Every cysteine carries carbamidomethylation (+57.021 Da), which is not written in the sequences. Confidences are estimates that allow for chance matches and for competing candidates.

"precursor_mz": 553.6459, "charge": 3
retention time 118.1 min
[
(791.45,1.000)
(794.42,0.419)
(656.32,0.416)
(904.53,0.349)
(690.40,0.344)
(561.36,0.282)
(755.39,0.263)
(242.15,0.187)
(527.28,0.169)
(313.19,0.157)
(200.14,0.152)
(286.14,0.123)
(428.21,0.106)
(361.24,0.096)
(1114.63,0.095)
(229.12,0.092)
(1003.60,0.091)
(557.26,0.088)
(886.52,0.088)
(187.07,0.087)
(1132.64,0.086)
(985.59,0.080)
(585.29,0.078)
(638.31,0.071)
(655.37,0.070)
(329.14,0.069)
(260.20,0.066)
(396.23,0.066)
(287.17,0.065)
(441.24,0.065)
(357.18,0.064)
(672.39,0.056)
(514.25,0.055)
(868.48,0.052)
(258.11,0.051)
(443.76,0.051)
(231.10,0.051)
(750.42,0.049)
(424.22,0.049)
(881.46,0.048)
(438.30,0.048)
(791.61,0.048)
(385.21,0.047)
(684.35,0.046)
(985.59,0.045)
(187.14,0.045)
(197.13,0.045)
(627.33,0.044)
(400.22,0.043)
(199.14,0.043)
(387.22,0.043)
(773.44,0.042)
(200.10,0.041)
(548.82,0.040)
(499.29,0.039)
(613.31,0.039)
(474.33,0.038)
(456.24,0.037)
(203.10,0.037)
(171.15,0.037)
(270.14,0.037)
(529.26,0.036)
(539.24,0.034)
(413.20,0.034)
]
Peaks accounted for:
260.20: y2 +LK
361.24: y3 +T
474.33: y4 +L
561.36: y5 +S
690.40: y6 +E
791.45: y7 +T
396.23: y7++
904.53: y8 +L
1003.60: y9 +V
1132.64: y10 +E
200.10: b3 +AAG
329.14: b4 +E
428.21: b5 +V
527.28: b6 +V
656.32: b7 +E
755.39: b8 +V
868.48: b9 +L
672.39: y6-H2O
773.44: y7-H2O
387.22: y7-H2O++
886.52: y8-H2O
443.76: y8-H2O++
985.59: y9-H2O
1114.63: y10-H2O
638.31: b7-H2O
400.22: a5
499.29: a6
171.15: internal VV-CO
187.07: internal GE
199.14: internal VV
203.10: internal TE-CO
229.12: internal EV
231.10: internal TE
258.11: internal AGE
286.14: internal GEV
357.18: internal AGEV
385.21: internal GEVV
Possible peptides:
- AAGEVVEVLTESLTLK, almost certain, 99%
Modified residues: none; Monoisotopic mass: 1657.9138 Da; Intensity explained: 69%; Cleavages seen: 12 of 15; Peptide ends: one end was not made by the enzyme; Order not fixed by the main ion series: A1-G3, L15-K16

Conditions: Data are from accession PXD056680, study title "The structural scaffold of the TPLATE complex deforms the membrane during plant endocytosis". organism=Arabidopsis thaliana. Digestion was done with trypsin. Fragmented by HCD.